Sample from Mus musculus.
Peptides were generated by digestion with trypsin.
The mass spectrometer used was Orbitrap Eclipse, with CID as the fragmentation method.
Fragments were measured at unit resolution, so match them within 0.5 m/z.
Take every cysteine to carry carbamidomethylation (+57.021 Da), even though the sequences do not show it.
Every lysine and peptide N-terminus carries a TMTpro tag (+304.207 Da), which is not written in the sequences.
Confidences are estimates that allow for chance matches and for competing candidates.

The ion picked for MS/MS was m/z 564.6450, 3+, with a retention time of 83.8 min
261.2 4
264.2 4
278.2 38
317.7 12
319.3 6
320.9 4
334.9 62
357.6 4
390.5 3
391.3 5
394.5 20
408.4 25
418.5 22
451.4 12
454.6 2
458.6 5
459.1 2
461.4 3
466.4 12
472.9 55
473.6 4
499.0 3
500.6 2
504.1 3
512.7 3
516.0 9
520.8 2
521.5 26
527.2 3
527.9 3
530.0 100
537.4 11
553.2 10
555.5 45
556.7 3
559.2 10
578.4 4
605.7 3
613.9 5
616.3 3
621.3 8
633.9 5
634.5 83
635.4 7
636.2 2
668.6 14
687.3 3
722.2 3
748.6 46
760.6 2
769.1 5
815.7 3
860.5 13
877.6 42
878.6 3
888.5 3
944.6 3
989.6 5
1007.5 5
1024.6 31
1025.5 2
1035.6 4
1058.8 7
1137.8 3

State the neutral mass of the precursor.
In daltons, 1690.913, from (m/z − 1.00728) × 3.

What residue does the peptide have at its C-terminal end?
Arginine (R).

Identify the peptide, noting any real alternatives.
LHLFENPAFSGR 0.99

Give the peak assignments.
| m/z | ion |
|---|---|
| 319.3 | y3 +SGR |
| 466.4 | y4 +F |
| 537.4 | y5 +A |
| 634.5 | y6 +P |
| 317.7 | y6(2+) |
| 748.6 | y7 +N |
| 877.6 | y8 +E |
| 1024.6 | y9 +F |
| 418.5 | b1 +L |
| 555.5 | b2 +H |
| 278.2 | b2(2+) |
| 668.6 | b3 +L |
| 334.9 | b3(2+) |
| 815.7 | b4 +F |
| 408.4 | b4(2+) |
| 944.6 | b5 +E |
| 472.9 | b5(2+) |
| 1058.8 | b6 +N |
| 530.0 | b6(2+) |
| 860.5 | y8-NH3 |
| 390.5 | a1 |
| 556.7 | b2 13C |
| 635.4 | y6 13C |
| 878.6 | y8 13C |
| 1025.5 | y9 13C |